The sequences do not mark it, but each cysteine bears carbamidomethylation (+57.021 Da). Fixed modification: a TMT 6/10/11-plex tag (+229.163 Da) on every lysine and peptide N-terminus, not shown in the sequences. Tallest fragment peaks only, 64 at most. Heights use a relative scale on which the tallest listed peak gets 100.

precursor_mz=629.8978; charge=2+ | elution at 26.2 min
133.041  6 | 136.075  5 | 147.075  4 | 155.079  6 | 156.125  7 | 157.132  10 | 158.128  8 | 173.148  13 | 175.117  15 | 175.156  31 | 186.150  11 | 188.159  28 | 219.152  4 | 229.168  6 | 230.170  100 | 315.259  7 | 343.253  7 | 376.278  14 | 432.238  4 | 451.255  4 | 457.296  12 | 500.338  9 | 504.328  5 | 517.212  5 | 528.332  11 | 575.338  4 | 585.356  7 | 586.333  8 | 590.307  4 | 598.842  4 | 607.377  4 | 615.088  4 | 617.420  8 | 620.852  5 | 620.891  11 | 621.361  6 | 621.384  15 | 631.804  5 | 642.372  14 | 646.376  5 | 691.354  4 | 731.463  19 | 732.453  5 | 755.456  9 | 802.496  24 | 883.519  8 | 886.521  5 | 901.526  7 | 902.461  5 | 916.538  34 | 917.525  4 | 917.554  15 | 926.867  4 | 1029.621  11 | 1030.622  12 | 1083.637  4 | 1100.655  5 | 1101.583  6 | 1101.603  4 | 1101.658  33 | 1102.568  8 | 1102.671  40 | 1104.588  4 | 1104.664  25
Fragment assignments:
y1 +K: 376.278
y2 +Q: 504.328
y3 +L: 617.420
y5 +GG: 731.463
y6 +A: 802.496
y7 +N: 916.538
b1 +I: 343.253
b2 +N: 457.296
b3 +A: 528.332
b4 +G: 585.356
b5 +G: 642.372
b6 +L: 755.456
b7 +Q: 883.519
a1: 315.259
a3: 500.338
precursor-H2O^2+: 620.891
precursor-NH3^2+: 621.384
intact tag: 230.170
Candidates:
#1 INAGGLQK | confident
Calculated mass: 1257.7811 Da | Precursor error: -0.0 ppm | Share of listed intensity explained: 43% | Backbone bonds with an ion: 7 of 7 | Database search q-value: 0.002 | Precursor neutral mass: 1257.781 Da | Residues whose order the peaks leave open: none

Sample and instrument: EVs isolated from culture medium; proteins extracted with an exosome protein kit, reduced with DTT, alkylated with iodoacetamide, trypsin digested, C18 desalted, TMT labelled, HPLC fractionated, LC-MS/MS, MaxQuant. The sample: organism: Haematococcus pluvialis; material: extracellular vesicles from culture medium; treatment: high light (350 µmol/m2/s) and sodium acetate (45 mM) stress; extract: exosome protein extraction kit, tryptic peptides; method: TMT labelling, HPLC fractionation, LC-MS/MS. The sample was digested using trypsin.